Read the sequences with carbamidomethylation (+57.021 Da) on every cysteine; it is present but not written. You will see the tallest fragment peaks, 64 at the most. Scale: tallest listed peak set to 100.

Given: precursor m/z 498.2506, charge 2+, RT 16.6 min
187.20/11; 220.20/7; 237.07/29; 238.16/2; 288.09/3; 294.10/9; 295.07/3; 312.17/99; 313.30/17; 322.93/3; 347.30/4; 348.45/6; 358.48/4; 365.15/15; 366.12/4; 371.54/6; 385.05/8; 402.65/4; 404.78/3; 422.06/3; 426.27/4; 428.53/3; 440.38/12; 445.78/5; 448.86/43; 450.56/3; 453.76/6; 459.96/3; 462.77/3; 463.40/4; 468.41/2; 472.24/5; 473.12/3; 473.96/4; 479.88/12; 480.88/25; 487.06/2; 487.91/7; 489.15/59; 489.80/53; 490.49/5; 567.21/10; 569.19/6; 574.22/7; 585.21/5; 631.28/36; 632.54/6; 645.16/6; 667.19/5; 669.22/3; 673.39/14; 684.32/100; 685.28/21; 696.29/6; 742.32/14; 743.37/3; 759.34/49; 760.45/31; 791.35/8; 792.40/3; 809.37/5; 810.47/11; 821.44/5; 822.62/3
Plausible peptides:
#1 VHQGFDHR: 99%
PTMs: none | Elemental formula: C43H62N16O12 | Calculated mass: 994.4733 Da | Matched intensity: 62% | Cleavages seen: 7 of 7 | Precursor neutral mass: 994.487 Da | Order not shown by the fragments: none
Assigned peaks: 237.07 b2, 294.10 y2-H2O, 312.17 y2, 365.15 b3, 366.12 b3 13C, 448.86 y7^2, 489.15 precursor-H2O^2, 569.19 b5, 574.22 y4, 631.28 y5, 667.19 b6-NH3, 684.32 b6, 685.28 b6 13C, 742.32 y6-NH3, 743.37 y6-NH3 13C, 759.34 y6, 760.45 y6 13C, 821.44 b7

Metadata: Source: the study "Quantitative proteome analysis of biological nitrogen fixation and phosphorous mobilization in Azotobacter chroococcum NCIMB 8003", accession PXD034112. Conditions of this sample: organism: Azotobacter chroococcum; strain: NCIMB 8003; material: cells. Digestion protease: trypsin. These are CID spectra acquired on Orbitrap Fusion. Fragment masses are of low resolution, good to about 0.5 m/z.